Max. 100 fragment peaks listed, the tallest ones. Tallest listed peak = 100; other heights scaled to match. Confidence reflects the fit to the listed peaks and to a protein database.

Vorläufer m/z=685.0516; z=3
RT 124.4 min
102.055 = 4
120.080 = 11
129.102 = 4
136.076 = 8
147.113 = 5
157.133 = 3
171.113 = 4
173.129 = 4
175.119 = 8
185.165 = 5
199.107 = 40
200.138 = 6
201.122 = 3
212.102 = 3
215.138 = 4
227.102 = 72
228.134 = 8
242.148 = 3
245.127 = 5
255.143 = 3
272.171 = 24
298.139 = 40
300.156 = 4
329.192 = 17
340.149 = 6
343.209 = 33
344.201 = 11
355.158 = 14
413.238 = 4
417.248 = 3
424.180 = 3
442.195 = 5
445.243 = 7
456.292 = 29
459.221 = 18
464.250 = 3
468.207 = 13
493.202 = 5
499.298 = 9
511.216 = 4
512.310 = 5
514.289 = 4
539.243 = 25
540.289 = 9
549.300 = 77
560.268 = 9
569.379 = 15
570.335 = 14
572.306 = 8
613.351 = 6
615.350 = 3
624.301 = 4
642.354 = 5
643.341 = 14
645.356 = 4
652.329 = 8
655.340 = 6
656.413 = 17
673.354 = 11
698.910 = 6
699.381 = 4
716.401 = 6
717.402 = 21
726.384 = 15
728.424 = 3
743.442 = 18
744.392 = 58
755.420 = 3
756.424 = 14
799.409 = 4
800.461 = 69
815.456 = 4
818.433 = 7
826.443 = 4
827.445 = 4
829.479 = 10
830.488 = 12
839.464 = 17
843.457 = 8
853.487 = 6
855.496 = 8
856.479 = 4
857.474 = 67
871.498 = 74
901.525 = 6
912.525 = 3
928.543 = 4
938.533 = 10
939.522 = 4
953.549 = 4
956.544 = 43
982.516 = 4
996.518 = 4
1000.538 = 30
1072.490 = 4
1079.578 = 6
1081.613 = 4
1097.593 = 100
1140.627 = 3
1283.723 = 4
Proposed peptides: {"TPFVDLALVPEAGSSLLAPR": "secure"}
Modifications: none; Molecular formula: C94H153N23O28; Intensity explained: 75%; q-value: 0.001; Precursor neutral mass: 2052.133 Da; Order not fixed by the main ion series: T1-P2, F3-V4
Marked peaks: 1097.593 y11 | 549.300 y11^2 | 871.498 y9 | 227.102 int PE | 800.461 y8 | 857.474 b8 | 744.392 b7 | 956.544 b9 | 298.139 int PEA | 199.107 b2 | 343.209 y3 | 1000.538 y10 | 456.292 y4 | 272.171 y2 | 743.442 y7 | 459.221 int PFVD | 839.464 b8-H2O | 656.413 y6 | 726.384 b7-H2O | 569.379 y5 | 643.341 int PFVDLA | 355.158 int PEAG | 673.354 b6 | 120.080 Imm-F | 938.533 b9-H2O | 829.479 a8 | 560.268 b5 | 540.289 y11-H2O^2 | 175.119 y1 | 572.306 int PFVDL | 445.243 b4 | 716.401 a7 | 853.487 y9-H2O | 655.340 b6-H2O | 1079.578 y11-H2O | 245.127 int PF | 442.195 int PEAGS | 102.055 Imm-E | 300.156 int DLA | 171.113 a2 | 173.129 int SL-CO | 645.356 a6 | 413.238 int DLAL | 928.543 a9 | 201.122 int SL | 417.248 a4 | 255.143 y2-NH3

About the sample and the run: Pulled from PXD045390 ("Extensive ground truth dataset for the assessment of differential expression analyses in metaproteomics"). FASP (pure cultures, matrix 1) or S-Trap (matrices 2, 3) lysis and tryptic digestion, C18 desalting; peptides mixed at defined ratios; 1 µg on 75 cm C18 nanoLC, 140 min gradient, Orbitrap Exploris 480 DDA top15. Protease: trypsin. Note that the data were acquired on Orbitrap Exploris 480 with HCD fragmentation.